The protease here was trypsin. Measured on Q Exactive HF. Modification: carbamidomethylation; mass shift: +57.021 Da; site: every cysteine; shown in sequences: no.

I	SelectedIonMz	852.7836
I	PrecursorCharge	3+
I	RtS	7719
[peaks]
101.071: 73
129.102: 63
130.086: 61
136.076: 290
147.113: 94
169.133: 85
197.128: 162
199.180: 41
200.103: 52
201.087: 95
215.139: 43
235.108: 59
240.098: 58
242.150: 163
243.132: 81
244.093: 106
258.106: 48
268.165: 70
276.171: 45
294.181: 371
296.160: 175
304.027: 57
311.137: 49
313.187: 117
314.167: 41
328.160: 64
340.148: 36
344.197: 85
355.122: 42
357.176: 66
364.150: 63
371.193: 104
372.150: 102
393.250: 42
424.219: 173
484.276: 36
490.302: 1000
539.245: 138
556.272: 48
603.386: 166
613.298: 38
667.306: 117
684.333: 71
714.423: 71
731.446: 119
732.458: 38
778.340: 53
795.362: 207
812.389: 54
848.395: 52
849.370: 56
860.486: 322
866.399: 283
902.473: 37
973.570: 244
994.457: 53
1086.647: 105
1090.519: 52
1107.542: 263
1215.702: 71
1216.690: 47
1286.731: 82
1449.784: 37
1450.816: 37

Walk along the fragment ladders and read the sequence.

From precursor m/z 852.7836 and charge 3+, the neutral mass comes to 2555.329 Da.

Take water plus a proton (19.018) as the start and read the y series from the C-terminus:
y1 147.113: +128.095 = K
y2 294.181: +147.068 = F
y3 393.250: +99.069 = V
y4 490.302: +97.052 = P
y5 603.386: +113.084 = L/I
y6 731.446: +128.060 = Q
y7 860.486: +129.040 = E
y8 973.570: +113.084 = L/I
y9 1086.647: +113.077 = L/I
y10 1215.702: +129.055 = E
y11 1286.731: +71.029 = A
y12 1449.784: +163.053 = Y
Between the last y ion and the whole peptide (MH+): 1106.55 = a gap of unknown composition

With a proton (1.007) as the starting point, the b ladder from the N-terminus reads:
b 296.160: +295.153 = a gap of unknown composition
b 424.219: +128.059 = Q
b 539.245: +115.026 = D
b 667.306: +128.061 = Q
b 795.362: +128.056 = Q
b 866.399: +71.037 = A
b 994.457: +128.058 = Q
b 1107.542: +113.085 = L/I

So far the sequence reads [295.153 Da]QDQQAQLYAELLEQLPVFK, with masses in place of the unread parts. I and L are not distinguished.

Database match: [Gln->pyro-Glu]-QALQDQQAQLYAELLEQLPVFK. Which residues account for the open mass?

[Gln->pyro-Glu]-QAL accounts for the 295.153 gap (calc. 295.153).
Calculated mass 2555.327 Da; observed 2555.329 Da.

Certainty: 0.99
Ion assignments: 490.302 y4; 294.181 y2; 860.486 y7; 136.076 immonium Y; 866.399 b8; 1107.542 b10; 973.570 y8; 795.362 b7; 296.160 b3; 424.219 b4; 603.386 y5; 242.150 internal-LQ; 197.128 y3^2; 539.245 b5; 731.446 y6; 667.306 b6; 313.187 internal-ALQ; 244.093 internal-QD; 1086.647 y9; 371.193 internal-LEQ; 372.150 internal-QDQ; 201.087 internal-AE; 147.113 y1; 344.197 internal-PVF; 1286.731 y11; 243.132 internal-EL; 101.071 immonium Q; 714.423 y6-NH3; 1215.702 y10; 268.165 a3; 357.176 internal-LQD; 328.160 internal-QQA; 364.150 internal-YAE; 129.102 y1-H2O; 130.086 y1-NH3; 235.108 internal-YA; 240.098 internal-EQ-H2O; 849.370 b8-NH3; 994.457 b9; 778.340 b7-NH3; 1090.519 b10-NH3; 200.103 internal-QA; 848.395 b8-H2O; 258.106 internal-EQ; 276.171 y2-H2O; 215.139 internal-EL-CO; 393.250 y3; 1449.784 y12; 484.276 internal-LLEQ